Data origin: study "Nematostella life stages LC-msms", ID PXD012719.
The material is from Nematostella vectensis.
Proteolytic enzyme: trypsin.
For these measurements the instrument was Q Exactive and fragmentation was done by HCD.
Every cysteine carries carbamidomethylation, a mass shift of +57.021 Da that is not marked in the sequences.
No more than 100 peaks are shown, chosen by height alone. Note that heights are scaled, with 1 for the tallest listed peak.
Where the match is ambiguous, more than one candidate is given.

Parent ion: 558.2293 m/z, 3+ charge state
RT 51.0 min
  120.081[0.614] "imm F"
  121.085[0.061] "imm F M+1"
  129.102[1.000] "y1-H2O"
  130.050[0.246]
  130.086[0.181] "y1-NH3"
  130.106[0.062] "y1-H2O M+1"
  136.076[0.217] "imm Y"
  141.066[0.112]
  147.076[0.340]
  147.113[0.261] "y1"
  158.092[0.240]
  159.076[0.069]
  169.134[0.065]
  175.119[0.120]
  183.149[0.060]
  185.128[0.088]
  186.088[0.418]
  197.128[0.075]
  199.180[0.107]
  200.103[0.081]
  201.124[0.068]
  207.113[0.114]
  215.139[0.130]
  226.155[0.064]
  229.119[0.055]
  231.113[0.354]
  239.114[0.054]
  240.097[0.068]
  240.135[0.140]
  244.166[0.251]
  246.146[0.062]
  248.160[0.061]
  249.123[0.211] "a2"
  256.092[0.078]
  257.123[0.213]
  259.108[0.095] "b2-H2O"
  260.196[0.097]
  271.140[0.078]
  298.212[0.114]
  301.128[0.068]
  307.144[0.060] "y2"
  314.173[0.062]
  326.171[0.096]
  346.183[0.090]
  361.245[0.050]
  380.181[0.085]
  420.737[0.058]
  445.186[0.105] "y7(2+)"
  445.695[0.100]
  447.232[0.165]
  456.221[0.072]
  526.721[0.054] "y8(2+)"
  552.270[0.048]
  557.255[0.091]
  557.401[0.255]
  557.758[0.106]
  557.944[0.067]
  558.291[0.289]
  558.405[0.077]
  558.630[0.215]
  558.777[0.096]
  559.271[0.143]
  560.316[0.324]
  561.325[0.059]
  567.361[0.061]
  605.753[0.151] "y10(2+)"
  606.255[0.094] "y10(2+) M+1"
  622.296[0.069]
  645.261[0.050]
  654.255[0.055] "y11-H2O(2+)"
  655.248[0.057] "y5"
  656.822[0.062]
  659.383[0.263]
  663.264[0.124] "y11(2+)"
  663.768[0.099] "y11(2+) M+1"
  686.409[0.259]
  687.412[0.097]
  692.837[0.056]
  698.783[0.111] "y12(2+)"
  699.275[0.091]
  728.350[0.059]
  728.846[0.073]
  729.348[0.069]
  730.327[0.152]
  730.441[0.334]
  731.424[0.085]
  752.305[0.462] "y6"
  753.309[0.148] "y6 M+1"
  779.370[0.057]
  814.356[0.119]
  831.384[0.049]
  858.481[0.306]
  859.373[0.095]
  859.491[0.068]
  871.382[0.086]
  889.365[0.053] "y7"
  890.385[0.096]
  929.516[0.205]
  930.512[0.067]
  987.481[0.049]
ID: EFADSAYHPSCTCK [confident]
Error: +0.2 ppm
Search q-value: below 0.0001
From protein: Glucose-methanol-choline oxidoreductase N-terminal domain-containing protein (NEMVEDRAFT_v1g112198, A7SBJ6)
Location: 270-283
Protein's organism: Nematostella vectensis